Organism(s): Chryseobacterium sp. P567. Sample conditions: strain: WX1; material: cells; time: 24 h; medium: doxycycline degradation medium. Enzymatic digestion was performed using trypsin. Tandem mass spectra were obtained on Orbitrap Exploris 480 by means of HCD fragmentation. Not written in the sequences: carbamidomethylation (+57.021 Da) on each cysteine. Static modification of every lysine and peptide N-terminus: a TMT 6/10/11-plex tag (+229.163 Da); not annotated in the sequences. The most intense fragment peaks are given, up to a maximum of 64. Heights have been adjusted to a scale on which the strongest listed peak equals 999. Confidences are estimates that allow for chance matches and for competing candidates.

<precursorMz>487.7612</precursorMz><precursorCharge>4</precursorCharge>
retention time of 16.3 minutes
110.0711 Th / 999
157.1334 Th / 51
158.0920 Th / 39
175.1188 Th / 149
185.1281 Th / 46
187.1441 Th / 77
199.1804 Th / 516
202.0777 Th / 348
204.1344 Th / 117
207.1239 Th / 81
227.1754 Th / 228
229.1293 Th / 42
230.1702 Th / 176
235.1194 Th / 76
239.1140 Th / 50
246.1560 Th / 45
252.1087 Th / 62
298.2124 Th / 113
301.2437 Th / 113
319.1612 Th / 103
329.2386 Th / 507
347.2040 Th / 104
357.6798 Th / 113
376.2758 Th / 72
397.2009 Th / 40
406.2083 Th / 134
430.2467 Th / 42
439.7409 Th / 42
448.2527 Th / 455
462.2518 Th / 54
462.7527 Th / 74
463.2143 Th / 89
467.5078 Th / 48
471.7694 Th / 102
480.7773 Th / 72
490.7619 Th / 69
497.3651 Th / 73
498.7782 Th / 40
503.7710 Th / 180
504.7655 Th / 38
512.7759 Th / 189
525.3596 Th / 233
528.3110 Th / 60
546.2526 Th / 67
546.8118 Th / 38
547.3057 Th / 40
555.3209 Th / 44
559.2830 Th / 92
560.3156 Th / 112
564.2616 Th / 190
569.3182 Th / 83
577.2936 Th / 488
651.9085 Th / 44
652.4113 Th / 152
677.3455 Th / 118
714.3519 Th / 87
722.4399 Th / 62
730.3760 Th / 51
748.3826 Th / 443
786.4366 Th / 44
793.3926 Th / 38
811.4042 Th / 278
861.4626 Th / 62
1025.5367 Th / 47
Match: VPVM(+15.99)NHTIPHQ(+0.98)TTAR [very high, 99%]
Monoisotopic mass: 1947.0199 Da; Mass error: -2.2 ppm; Intensity explained: 60%; Backbone bonds with an ion: 12 of 14; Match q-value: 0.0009; Order not fixed by the main ion series: P2-V3, M4-N5
Peak identities:
ion	m/z
H immonium	110.0711
b1	329.2386
y5	577.2936
y4	448.2527
y7	811.4042
b3	525.3596
b7^2	512.7759
b7-18^2	503.7710
intact tag	230.1702
y1	175.1188
y7^2	406.2083
y6^2	357.6798
a1	301.2437
b8-18^2	560.3156
y3	347.2040
y5-18	559.2830
y6	714.3519
b8^2	569.3182
internal-PH-28	207.1239
internal-PH	235.1194
y8^2	462.7527
a3	497.3651
internal-NH	252.1087
b5-64	722.4399
b6^2	462.2518
internal-HT	239.1140
y9	1025.5367
y2	246.1560
b5	786.4366
y2-17	229.1293
y7-18^2	397.2009
y1-17	158.0920
y7-18	793.3926